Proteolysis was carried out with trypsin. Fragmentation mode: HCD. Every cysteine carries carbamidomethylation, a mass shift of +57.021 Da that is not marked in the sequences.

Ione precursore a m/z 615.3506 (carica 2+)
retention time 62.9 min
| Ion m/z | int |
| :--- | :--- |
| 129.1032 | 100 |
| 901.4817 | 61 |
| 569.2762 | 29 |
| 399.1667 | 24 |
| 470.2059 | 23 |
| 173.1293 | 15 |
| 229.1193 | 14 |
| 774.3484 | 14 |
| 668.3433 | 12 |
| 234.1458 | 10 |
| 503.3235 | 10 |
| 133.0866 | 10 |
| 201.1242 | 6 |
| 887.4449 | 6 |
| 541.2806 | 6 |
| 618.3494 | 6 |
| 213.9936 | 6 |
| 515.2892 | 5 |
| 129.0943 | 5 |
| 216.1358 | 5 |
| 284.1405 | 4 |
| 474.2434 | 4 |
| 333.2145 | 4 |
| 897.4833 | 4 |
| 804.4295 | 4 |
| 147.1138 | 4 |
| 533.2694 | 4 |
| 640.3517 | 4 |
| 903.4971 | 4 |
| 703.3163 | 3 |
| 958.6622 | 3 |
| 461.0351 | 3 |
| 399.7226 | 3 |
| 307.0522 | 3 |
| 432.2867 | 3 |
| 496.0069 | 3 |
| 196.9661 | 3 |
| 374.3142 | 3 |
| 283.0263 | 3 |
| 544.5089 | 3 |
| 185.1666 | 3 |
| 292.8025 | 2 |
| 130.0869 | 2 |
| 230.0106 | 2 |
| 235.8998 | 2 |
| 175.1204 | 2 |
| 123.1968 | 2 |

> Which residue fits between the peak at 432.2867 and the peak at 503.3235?
Observed 71.0368, residue mass 71.0371, matched to alanine (A).

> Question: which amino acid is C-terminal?
K, lysine.

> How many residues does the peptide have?
Number of residues: 11.

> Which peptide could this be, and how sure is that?
SLKPWDAVVSK, near certain, 99%

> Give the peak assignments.
- 129.1032: y1-H2O
- 130.0869: y1-NH3
- 147.1138: y1
- 173.1293: a2
- 201.1242: b2
- 216.1358: y2-H2O
- 234.1458: y2
- 333.2145: y3
- 399.1667: internal PWD
- 432.2867: y4
- 470.2059: internal PWDA
- 503.3235: y5
- 515.2892: y9 2+
- 569.2762: internal PWDAV
- 618.3494: y6
- 668.3433: internal PWDAVV
- 804.4295: y7
- 897.4833: b8
- 901.4817: y8

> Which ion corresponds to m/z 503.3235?
The ion at m/z 503.3235 is y5, corresponding to the last 5 residues (AVVSK), charge 1+.

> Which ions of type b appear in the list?
b2 and b8.

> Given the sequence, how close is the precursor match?
We calculate m/z 615.3481, so the error is +4.1 ppm.